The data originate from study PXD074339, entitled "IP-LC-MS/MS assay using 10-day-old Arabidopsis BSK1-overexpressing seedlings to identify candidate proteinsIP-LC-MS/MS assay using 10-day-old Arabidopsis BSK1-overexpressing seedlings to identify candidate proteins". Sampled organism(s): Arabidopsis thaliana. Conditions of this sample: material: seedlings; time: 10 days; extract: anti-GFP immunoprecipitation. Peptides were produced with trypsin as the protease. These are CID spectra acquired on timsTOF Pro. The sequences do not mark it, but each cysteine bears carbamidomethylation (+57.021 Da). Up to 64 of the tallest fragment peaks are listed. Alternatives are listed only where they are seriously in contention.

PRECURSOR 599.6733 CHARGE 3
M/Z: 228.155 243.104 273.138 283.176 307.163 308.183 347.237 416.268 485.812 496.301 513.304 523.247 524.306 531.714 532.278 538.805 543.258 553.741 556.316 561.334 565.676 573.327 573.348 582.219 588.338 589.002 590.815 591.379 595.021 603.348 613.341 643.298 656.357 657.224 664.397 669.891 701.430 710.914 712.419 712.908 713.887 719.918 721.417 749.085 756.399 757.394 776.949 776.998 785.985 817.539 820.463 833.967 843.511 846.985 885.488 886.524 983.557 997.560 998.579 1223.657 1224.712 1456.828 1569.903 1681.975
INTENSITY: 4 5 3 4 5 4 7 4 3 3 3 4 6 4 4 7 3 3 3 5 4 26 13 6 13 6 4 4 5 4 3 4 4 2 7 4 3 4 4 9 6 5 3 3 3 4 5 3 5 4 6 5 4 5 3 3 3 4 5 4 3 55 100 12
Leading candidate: NIIEEIDRIKPELSK (85%)
Matched intensity: 46%; Bonds covered: 7 of 14; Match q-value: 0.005
Assignments: y3 347.24; y8²⁺ 485.81; y5 573.33; y11²⁺ 664.40; y6 701.43; y12-H2O²⁺ 719.92; y13-NH3²⁺ 776.95; b10 1224.71; y12 1456.83; y13 1569.90